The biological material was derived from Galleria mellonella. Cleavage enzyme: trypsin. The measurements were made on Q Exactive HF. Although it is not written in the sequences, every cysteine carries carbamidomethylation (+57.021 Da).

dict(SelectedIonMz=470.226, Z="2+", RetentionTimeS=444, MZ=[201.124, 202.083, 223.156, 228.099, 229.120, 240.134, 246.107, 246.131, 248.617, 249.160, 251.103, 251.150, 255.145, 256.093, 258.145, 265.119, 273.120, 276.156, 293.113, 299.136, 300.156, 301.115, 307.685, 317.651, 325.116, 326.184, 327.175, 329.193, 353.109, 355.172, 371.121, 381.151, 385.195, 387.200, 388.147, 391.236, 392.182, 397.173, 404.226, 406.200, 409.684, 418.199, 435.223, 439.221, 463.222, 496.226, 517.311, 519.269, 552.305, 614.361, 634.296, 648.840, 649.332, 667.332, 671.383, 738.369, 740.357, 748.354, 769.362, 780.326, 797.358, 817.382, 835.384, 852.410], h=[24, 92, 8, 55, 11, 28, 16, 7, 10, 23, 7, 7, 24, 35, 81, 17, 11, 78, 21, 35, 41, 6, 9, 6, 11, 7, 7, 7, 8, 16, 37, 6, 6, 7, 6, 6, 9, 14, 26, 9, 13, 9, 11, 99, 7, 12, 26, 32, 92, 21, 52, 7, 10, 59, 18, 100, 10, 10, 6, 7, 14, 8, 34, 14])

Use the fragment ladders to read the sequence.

The precursor at m/z 470.226, charge 2+, has a neutral mass of 938.437 Da.

The y series goes from the C-terminus, and its starting value is water plus a proton (19.018):
y2 276.156: +257.138 = maybe E + K, or R + T; order not shown
y3 439.221: +163.065 = Y
y4 552.305: +113.084 = L/I
y5 667.332: +115.027 = D
y6 738.369: +71.037 = A
y7 852.410: +114.041 = N
The last y ion falls 87.03 short of MH+, which corresponds to S

b fragments, read from the N-terminus, starting with one proton (1.007):
b2 202.083: +201.076 = maybe N + S; order not shown
b3 273.120: +71.037 = A
b4 388.147: +115.027 = D

These steps get as far as SNADLY[257.138], leaving the gaps open. Each L may be isoleucine.

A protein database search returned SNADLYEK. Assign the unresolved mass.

257.138 = EK (calculated 257.138)
Calculated mass 938.435 Da; observed 938.437 Da.

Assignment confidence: very high, 99%
Ion assignments: internal DL-CO at 201.124; b2+ at 202.083; internal DL at 229.120; b3-NH3+ at 256.093; y2-H2O+ at 258.145; internal YE-CO at 265.119; b3+ at 273.120; y2+ at 276.156; internal YE at 293.113; internal ADL at 300.156; internal NAD at 301.115; b4-NH3+ at 371.121; b4+ at 388.147; internal DLY at 392.182; internal LYE at 406.200; y7-NH3++ at 418.199; y3+ at 439.221; internal ADLY at 463.222; y4+ at 552.305; y5+ at 667.332; y6+ at 738.369; y7-NH3+ at 835.384; y7+ at 852.410